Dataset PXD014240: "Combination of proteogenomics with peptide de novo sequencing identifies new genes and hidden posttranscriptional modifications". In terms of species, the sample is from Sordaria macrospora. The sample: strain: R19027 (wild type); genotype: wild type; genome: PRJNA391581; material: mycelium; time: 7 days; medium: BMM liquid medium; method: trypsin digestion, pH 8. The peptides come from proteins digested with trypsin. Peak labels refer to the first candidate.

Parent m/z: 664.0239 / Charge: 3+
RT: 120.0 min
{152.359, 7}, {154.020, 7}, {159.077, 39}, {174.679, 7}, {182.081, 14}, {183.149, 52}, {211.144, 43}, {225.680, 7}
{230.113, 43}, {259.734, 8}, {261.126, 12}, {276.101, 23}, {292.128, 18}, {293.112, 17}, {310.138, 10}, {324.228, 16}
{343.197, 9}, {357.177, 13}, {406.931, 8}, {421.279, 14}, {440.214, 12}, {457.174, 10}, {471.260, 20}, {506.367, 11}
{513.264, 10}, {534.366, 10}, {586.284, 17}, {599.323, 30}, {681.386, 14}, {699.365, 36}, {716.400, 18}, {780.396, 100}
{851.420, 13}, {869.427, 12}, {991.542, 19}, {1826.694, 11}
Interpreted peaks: [(182.081, "y_1"), (310.138, "y_2"), (457.174, "y_3"), (780.396, "y_6"), (159.077, "b_2"), (230.113, "b_3"), (343.197, "b_4"), (586.284, "b_6"), (699.365, "b_7"), (292.128, "y_2-H2O"), (293.112, "y_2-NH3"), (716.400, "y_6-CH4SO"), (440.214, "b_5-H2O"), (869.427, "b_9-H2O"), (183.149, "int LP-CO"), (211.144, "int LP"), (261.126, "int LM[Oxidation]"), (276.101, "int M[Oxidation]Q"), (324.228, "int LPL"), (357.177, "int LDQ"), (421.279, "int LPLP"), (471.260, "int PLLM[Oxidation]"), (534.366, "int PLPLL"), (599.323, "int PLLM[Oxidation]Q")]
Candidate peptides:
1) SAALDQLSTLPLPLLM[Oxidation]QY (confidence 0.99)
Modifications: oxidation on M16; Monoisotopic mass: 1989.0493 Da; Share of listed intensity explained: 83%; Stretches of unproven order: S1-A2, D5-Q6, S8-L12, P13-L15